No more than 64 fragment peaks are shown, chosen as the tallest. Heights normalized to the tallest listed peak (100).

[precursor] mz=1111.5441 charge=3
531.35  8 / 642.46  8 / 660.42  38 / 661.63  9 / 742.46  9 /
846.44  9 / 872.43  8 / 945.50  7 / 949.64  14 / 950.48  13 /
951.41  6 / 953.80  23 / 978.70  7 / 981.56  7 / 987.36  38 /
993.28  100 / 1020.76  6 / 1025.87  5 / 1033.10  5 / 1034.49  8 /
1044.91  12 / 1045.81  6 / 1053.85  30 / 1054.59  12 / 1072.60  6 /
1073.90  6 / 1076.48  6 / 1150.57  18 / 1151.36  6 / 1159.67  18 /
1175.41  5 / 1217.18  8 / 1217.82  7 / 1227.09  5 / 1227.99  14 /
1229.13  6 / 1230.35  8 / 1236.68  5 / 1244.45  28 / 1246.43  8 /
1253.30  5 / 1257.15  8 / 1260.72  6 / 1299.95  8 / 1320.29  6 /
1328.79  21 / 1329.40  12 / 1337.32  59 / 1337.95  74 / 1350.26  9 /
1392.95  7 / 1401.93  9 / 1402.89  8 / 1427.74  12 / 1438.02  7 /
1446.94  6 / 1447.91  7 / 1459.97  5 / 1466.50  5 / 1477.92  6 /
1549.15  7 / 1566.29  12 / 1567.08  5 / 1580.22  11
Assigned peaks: [(993.28, "y26³⁺"), (1337.32, "b23²⁺"), (660.42, "y6"), (1053.85, "y19²⁺ or b28³⁺"), (1244.45, "b21²⁺ or y22-NH3²⁺"), (953.80, "y17²⁺"), (1427.74, "b12"), (1580.22, "b28²⁺"), (1401.93, "b24²⁺"), (846.44, "y8"), (531.35, "y5"), (642.46, "y6-H2O")]
Proposed sequence: LQDETNQRLEAENNLAAYRQEADEATLAR [0.60]

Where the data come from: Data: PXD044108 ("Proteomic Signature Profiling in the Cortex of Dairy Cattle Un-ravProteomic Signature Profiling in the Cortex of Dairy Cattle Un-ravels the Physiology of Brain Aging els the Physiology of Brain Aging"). Species of origin: Bos taurus. Conditions of this sample: material: brain cortex; health: healthy; treatment: aged (16-24 years). Enzyme used for proteolysis: trypsin. Fragment spectra were generated by CID and measured on LTQ Orbitrap. Fragment tolerance: 0.5 m/z.